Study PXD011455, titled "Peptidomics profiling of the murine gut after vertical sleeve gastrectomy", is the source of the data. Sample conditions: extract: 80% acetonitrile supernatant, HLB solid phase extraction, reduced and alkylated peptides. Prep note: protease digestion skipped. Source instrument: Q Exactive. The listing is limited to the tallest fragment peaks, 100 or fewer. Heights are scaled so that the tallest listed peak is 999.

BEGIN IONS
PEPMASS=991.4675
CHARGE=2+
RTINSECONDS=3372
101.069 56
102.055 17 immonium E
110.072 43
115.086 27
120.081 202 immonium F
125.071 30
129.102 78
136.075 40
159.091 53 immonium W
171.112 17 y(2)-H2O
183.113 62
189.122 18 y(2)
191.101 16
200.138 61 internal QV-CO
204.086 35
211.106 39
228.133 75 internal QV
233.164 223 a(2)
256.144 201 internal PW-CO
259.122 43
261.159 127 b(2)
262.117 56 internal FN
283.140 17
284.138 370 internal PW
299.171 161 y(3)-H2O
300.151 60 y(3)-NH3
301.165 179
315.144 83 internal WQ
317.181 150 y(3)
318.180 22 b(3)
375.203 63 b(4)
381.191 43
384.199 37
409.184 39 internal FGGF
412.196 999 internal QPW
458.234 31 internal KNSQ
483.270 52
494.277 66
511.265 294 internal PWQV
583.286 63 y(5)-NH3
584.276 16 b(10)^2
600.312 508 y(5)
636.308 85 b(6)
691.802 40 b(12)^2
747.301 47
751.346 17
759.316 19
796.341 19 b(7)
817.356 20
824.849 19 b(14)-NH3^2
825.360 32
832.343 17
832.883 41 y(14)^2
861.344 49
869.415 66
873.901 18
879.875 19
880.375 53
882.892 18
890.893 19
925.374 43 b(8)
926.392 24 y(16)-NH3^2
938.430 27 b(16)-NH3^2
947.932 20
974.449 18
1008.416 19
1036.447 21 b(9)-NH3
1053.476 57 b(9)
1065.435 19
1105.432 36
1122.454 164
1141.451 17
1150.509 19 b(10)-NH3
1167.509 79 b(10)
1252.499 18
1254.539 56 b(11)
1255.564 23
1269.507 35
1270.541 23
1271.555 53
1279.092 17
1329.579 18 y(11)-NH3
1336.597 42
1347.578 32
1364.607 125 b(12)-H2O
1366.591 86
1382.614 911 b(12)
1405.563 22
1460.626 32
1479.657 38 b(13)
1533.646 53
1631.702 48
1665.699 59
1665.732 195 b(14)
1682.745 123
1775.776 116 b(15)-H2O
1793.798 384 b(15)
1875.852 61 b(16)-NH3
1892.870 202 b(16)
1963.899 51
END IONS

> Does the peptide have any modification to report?
Yes. Modification(s): carbamidomethylation on C7.

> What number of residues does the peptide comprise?
Number of residues: 17.

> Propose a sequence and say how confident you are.
IFGGFNC(+57.02)EKNSQPWQVA 99%

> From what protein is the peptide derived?
Kallikrein 1-related peptidase b5 (Klk1b5, P15945), residues 25 to 41; the same sequence is also encoded elsewhere (other genes: 1).

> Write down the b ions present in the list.
b2, b3, b4, b6, b7, b8, b9, b10, b11, b12, b13, b14, b15 and b16.

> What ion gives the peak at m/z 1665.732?
The peak at m/z 1665.732 belongs to b(14), i.e. the first 14 residues (IFGGFNCEKNSQPW), charge 1+.